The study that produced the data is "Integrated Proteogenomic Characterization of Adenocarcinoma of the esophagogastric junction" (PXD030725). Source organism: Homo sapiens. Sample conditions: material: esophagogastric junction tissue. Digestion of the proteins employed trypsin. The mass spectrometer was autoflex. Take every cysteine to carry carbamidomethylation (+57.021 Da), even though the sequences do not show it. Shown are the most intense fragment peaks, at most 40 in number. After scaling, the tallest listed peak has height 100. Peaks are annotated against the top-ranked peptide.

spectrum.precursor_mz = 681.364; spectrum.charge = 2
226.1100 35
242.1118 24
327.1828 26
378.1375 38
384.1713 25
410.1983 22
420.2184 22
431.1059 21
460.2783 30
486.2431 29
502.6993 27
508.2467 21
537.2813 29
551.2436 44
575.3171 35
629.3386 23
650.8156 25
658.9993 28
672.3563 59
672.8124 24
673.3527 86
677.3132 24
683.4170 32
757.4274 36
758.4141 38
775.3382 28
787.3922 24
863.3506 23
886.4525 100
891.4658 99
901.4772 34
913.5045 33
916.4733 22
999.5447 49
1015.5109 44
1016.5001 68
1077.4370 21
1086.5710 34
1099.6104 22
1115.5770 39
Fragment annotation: none
Peptide: unknown
Observed mass: 1360.713 Da